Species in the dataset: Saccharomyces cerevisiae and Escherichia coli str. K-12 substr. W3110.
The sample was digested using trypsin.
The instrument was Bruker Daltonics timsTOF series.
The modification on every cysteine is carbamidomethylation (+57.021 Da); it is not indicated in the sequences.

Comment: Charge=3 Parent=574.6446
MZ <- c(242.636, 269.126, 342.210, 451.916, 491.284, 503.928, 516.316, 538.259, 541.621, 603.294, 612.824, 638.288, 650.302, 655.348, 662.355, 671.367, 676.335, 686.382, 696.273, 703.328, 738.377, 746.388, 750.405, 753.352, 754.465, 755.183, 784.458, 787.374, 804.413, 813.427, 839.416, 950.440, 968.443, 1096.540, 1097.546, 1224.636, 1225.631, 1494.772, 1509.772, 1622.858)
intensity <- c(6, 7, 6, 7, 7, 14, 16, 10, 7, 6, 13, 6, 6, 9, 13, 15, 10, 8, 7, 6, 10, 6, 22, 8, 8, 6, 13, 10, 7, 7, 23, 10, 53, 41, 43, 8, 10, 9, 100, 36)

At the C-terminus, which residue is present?
Arginine, symbol R.

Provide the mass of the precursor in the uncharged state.
(m/z − 1.00728) × 3 = 1720.912 Da.

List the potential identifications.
{"VLGEVKKEYCDLLR": "near certain, 99%"}

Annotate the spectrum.
ion	m/z
y4	516.316
y5	676.335
y6	839.416
y7	968.443
y8	1096.540
y9	1224.636
y9 2+	612.824
y10 2+	662.355
y12	1509.772
y12 3+	503.928
y13	1622.858
y13 3+	541.621
y7-H2O	950.440
y12-H2O 2+	746.388
y8 iso1	1097.546
y9 iso1	1225.631